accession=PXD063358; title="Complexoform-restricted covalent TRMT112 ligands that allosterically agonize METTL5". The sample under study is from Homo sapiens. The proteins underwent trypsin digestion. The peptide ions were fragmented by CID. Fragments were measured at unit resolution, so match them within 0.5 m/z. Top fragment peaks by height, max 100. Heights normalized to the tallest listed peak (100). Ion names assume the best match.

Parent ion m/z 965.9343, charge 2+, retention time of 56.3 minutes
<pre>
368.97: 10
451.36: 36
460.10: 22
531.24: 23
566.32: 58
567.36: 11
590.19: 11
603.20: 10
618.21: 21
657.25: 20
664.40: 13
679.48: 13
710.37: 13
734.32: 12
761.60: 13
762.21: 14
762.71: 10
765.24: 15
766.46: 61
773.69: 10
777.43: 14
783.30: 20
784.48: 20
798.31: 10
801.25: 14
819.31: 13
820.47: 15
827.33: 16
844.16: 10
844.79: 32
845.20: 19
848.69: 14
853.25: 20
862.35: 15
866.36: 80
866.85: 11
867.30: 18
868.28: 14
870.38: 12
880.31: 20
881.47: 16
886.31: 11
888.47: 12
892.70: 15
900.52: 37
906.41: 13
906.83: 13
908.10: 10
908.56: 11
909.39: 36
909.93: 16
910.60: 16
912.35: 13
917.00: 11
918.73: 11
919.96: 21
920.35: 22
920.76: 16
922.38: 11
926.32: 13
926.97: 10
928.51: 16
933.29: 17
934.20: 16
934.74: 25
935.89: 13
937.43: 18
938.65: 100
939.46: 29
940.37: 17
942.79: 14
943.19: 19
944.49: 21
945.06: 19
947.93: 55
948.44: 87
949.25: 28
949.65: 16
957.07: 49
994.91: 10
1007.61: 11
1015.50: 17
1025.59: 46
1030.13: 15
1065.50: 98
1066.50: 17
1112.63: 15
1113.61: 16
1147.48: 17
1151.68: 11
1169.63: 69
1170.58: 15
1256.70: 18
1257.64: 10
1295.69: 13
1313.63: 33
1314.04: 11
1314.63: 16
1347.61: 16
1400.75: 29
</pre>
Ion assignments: y1 451.36; y2 566.32; y3 679.48; y4 766.46; y5 881.47; y6 938.65; y7 1025.59; y8 1112.63; y9 1169.63; y10 1256.70; y11 1313.63; y12 1400.75; y15++ 844.79; y16++ 909.39; b4 460.10; b5 531.24; b6 618.21; b8 762.21; b9 819.31; b10 906.41; y7-H2O 1007.61; y11-H2O 1295.69; b7-H2O 657.25; parent-H2O++ 957.07; y2 isotope 567.36; y6 isotope 939.46; y9 isotope 1170.58; y10 isotope 1257.64
Possible identities: {"[+42.0106]-AEC[+57.0215]GASGSGSSGDSLDK[+304.2071]": "99%"}
Precursor mass error: -0.3 ppm
Bond coverage: 15 of 16
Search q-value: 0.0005
From protein: 4'-phosphopantetheine phosphatase (PANK4, Q9NVE7)
Neutral mass: 1929.854 Da